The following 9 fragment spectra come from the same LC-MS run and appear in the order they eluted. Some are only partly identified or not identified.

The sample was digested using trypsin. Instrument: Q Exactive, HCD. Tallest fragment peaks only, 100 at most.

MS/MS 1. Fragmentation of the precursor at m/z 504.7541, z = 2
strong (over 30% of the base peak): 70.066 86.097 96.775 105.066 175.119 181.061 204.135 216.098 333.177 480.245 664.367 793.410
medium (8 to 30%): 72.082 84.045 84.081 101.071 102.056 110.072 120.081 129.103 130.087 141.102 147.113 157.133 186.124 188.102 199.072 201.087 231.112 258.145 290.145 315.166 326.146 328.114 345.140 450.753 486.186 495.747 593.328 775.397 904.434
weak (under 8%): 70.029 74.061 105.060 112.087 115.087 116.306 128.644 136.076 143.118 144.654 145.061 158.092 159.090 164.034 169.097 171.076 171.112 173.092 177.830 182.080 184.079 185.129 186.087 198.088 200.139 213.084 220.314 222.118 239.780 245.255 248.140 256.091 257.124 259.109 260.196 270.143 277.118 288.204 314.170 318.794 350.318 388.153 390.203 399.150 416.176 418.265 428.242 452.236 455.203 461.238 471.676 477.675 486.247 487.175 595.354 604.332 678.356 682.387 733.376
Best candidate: SQEAIFE[Carbamidomethyl]K
Certainty: leaning, 75%
Other possibilities: -
Labelled peaks:
84.045	E-H2O immonium
84.081	K-NH3 immonium
86.097	L/I immonium
101.071	Q immonium
102.056	E immonium
120.081	F immonium
129.103	y1-H2O
130.087	y1-NH3
147.113	y1
157.133	int. AI-CO
173.092	int. EA-CO
185.129	int. AI
188.102	a2
198.088	b2-H2O
199.072	b2-NH3
201.087	int. EA
216.098	b2
314.170	int. EAI
315.166	y2-H2O
328.114	b3-NH3
333.177	y2
345.140	b3
399.150	b4-NH3
416.176	b4
452.236	y7-H2O^2
461.238	y7^2
480.245	y3
495.747	prec-H2O^2
593.328	y4
664.367	y5
775.397	y6-H2O
793.410	y6
904.434	y7-NH3

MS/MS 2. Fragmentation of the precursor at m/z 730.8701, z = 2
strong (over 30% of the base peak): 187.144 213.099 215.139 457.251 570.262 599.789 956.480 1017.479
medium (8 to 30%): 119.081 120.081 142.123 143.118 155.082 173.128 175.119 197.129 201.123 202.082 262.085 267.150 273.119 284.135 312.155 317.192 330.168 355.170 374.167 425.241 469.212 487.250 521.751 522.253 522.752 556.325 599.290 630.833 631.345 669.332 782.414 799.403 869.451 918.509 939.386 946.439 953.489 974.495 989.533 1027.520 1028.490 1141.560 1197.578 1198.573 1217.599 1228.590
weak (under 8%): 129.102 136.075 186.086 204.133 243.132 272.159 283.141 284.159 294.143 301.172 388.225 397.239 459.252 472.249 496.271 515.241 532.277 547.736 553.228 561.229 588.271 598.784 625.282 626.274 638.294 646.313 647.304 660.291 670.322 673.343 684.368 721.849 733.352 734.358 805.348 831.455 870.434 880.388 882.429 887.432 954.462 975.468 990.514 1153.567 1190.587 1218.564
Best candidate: EISIAM[Oxidation]DQVPANR at M+1
Certainty: confident, 99%
Other possibilities: -
Molecular formula: C60H102N18O22S
Calculated mass: 1458.7137 Da
Matched intensity: 28%
Labelled peaks:
175.119	y1
215.139	a2
243.132	b2
272.159	int. SIA
283.141	int. PAN
312.155	b3-H2O
330.168	b3
425.241	b4-H2O
457.251	y4
496.271	b5-H2O
556.325	y5
684.368	y6
721.849	prec-NH3^2
799.403	y7
946.439	y8
1017.479	y9
1153.567	b11-H2O
1217.599	y11

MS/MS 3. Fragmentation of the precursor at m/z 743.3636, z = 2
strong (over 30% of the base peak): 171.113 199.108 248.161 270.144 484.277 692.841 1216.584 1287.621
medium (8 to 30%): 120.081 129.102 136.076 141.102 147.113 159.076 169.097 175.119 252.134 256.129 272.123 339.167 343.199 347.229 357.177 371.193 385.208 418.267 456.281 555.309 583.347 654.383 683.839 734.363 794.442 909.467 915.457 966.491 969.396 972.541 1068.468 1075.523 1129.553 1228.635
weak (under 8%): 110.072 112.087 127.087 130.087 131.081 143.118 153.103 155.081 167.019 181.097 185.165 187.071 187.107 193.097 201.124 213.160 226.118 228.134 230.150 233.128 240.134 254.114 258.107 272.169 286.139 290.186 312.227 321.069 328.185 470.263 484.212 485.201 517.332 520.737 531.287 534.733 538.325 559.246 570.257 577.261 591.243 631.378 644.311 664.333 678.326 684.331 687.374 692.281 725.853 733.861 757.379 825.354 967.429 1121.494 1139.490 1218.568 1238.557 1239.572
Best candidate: TPASYD[Carbamidomethyl]YNVAVTK
Certainty: doubtful, 25%
Other possibilities: -
Labelled peaks:
129.102	y1-H2O
130.087	y1-NH3
131.081	int. AS-CO
136.076	Y immonium
141.102	int. PA-CO
147.113	y1
159.076	int. AS
169.097	int. PA
171.113	a2
181.097	b2-H2O
199.108	b2
201.124	int. VT
230.150	y2-H2O
248.161	y2
252.134	b3-H2O
256.129	int. PAS
270.144	b3
339.167	b4-H2O
347.229	y3
357.177	b4
418.267	y4
517.332	y5
591.243	int. PASYD[Carbamidomethyl]
631.378	y6
644.311	y11^2
683.839	y12-H2O^2
684.331	y12-NH3^2
692.281	b6
692.841	y12^2
734.363	prec-H2O^2
794.442	y7
966.491	y8
969.396	b8
1068.468	b9
1121.494	b10-H2O
1129.553	y9
1139.490	b10
1216.584	y10
1238.557	b11
1287.621	y11

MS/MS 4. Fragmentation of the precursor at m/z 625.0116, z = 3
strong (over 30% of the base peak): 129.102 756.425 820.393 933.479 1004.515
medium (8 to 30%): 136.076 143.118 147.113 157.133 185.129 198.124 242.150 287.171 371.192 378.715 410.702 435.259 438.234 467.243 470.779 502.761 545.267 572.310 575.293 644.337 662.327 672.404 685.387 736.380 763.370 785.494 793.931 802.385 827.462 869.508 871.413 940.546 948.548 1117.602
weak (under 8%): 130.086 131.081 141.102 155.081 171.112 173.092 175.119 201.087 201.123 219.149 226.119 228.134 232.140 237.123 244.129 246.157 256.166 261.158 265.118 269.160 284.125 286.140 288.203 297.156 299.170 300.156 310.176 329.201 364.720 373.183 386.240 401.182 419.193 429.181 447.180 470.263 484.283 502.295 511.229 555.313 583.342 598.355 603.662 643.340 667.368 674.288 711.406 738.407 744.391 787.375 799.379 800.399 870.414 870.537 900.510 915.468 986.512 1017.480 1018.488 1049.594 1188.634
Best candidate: [Carbamidomethyl]-TKVDALAIAIGTSHGAYK
Certainty: tentative, 45%
Other possibilities: TK[Carbamidomethyl]VDALAIAIGTSHGAYK [doubtful, 25%]
Labelled peaks (first sequence):
129.102	y1-H2O
130.086	y1-NH3
131.081	a1
136.076	Y immonium
143.118	int. IG-CO
147.113	y1
157.133	int. AL-CO
171.112	int. IG
185.129	int. AL
242.150	int. AIG
256.166	int. ALA
269.160	b2-H2O
286.140	int. VDA
287.171	b2
300.156	int. DAL
310.176	y2
371.192	int. DALA
373.183	y7-H2O^2
378.715	b7^2
386.240	b3
410.702	y8^2
435.259	b8^2
438.234	y4
467.243	y9^2
470.779	b9^2
502.761	y10^2
575.293	y5
662.327	y6
685.387	b6
738.407	b7-H2O
744.391	y15^2
756.425	b7
763.370	y7
793.931	y16^2
802.385	y8-H2O
820.393	y8
869.508	b8
915.468	y9-H2O
933.479	y9
940.546	b9
986.512	y10-H2O
1004.515	y10
1117.602	y11
1188.634	y12

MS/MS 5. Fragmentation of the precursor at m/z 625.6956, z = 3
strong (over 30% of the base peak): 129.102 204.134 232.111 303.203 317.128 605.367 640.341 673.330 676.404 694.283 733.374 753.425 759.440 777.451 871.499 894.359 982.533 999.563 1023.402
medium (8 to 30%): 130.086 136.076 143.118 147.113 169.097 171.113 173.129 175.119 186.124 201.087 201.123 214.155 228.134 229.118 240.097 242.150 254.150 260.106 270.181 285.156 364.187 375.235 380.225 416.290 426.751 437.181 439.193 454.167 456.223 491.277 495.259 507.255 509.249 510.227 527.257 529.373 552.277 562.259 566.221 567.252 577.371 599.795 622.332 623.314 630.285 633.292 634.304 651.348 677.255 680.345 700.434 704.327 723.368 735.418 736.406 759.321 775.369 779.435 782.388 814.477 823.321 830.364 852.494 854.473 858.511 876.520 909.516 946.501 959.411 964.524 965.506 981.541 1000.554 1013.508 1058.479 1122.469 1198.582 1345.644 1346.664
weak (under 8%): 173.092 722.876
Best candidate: K[Methyl]LSYVATVQGNGNLLVGK
Certainty: fairly confident, 85%
Other possibilities: -
Molecular formula: C84H143N23O25
Calculated mass: 1874.0625 Da
Matched intensity: 38%
Labelled peaks:
129.102	y1-H2O
130.086	y1-NH3
136.076	Y immonium
147.113	y1
186.124	y2-H2O
204.134	y2
270.181	int. LVG
285.156	int. VQG
303.203	y3
364.187	int. LSY
380.225	b7-H2O^2
416.290	y4
529.373	y5
577.371	a5
605.367	b5
676.404	b6
700.434	y7
759.440	b7-H2O
777.451	b7
814.477	y8
854.473	y9-NH3
858.511	b8-H2O
871.499	y9
876.520	b8
982.533	y10-NH3
999.563	y10

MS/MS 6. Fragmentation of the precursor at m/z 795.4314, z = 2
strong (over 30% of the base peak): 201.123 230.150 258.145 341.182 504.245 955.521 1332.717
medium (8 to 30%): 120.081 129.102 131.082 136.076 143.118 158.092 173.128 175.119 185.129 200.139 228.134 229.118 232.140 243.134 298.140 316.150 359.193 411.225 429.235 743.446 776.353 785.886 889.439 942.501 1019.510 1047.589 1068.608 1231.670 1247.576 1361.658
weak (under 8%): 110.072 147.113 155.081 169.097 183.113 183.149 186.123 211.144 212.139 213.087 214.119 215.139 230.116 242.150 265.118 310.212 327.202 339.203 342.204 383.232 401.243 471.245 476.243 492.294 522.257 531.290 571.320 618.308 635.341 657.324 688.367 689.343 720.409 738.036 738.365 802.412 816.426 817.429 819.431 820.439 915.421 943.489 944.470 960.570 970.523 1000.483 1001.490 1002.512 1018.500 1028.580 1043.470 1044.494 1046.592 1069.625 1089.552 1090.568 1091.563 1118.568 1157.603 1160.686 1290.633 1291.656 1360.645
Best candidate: [Carbamidomethyl]-TVTYLPDLVEVQR
Certainty: tentative, 50%
Other possibilities: -
Labelled peaks:
131.082	a1
136.076	Y immonium
158.092	y1-NH3
173.128	int. VT-CO
175.119	y1
183.113	int. VT-H2O
183.149	int. LP-CO
200.139	int. VQ-CO
201.123	int. VT
211.144	int. LP
213.087	int. PD
228.134	int. VQ
229.118	int. DL
230.150	a2
258.145	b2
265.118	int. TY
341.182	b3-H2O
342.204	int. LVE
359.193	b3
504.245	b4-H2O
522.257	b4
531.290	y4
635.341	b5
743.446	y6
942.501	b8-H2O
955.521	y8
1068.608	y9
1231.670	y10
1332.717	y11

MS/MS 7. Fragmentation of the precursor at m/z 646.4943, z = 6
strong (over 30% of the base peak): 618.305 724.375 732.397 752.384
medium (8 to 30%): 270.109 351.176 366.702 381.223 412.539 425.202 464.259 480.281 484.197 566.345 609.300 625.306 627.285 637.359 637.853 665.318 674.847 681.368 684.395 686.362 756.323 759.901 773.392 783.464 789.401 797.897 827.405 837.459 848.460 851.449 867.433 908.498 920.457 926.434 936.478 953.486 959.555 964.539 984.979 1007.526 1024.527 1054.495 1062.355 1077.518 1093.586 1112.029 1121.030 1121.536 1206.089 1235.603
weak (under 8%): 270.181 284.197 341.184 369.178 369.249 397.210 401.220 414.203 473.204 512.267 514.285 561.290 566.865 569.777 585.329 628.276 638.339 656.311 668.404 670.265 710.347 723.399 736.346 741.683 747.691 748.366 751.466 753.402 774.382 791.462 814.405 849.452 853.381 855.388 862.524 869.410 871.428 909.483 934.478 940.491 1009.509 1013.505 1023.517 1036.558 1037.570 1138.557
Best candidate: VNHITFDLSEGNLHYVEGQSIGIIPDGTDAN[Deamidated]GKPHK
Certainty: leaning, 75%
Other possibilities: VNHITFDLSEGNLHYVEGQSIGIIPDGTDANGKPHK at M+1 [doubtful, 15%]
Labelled peaks (first sequence):
270.109	int. PDG
284.197	int. IGI
341.184	y6^2
351.176	b3
381.223	y3
414.203	b7^2
464.259	b4
566.345	y5
569.777	b10-H2O^2
681.368	y6
747.691	b20^3
752.384	y15-NH3^2
789.401	b14^2
827.405	b7
867.433	y8
920.457	b16^2
940.491	b8
953.486	y19^2
984.979	b17^2
1009.509	b9-H2O
1013.505	b18^2
1077.518	b19^2
1112.029	b20-H2O^2
1121.030	b20^2
1121.536	b20^2 iso1
1138.557	b10-H2O
1206.089	b22^2

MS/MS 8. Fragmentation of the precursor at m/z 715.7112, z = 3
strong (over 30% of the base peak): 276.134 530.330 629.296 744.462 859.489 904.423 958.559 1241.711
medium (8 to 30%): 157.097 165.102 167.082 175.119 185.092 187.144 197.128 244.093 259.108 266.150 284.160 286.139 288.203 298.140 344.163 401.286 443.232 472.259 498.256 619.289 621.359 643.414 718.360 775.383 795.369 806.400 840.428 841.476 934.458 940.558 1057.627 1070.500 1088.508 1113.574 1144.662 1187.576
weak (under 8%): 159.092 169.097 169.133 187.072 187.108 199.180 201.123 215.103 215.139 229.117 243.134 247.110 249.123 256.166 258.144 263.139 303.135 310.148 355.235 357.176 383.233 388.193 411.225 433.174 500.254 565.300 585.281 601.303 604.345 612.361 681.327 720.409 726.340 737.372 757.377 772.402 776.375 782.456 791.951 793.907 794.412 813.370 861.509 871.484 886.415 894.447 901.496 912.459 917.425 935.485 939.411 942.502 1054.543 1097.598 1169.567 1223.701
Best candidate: unknown

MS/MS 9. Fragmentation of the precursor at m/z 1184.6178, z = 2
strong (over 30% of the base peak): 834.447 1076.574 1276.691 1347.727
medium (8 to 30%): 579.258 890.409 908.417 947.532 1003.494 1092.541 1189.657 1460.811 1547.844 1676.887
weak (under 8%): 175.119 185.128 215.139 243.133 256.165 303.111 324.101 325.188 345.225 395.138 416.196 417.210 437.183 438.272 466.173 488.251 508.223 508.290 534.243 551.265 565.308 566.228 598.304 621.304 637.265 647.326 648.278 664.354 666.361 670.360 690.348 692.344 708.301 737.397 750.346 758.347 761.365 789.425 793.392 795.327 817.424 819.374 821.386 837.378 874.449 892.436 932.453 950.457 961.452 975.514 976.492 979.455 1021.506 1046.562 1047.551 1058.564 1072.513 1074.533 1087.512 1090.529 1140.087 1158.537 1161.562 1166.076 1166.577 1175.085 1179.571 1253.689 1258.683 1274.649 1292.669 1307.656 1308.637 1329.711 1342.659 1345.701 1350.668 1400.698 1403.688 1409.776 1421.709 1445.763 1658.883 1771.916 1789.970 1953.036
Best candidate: LAAC[Carbamidomethyl]FLESLATLEIPATGYGIR at M+2
Certainty: fairly confident, 90%
Other possibilities: -
Molecular formula: C107H172N26O32S
Calculated mass: 2365.2352 Da
Matched intensity: 36%
Labelled peaks:
175.119	y1
185.128	b2
256.165	b3
303.111	int. AAC[Carbamidomethyl]
345.225	y3
416.196	b4
508.290	y4
565.308	y5
666.361	y6
737.397	y7
817.424	y8-NH3
834.447	y8
947.532	y9
1058.564	y10-H2O
1076.574	y10
1189.657	y11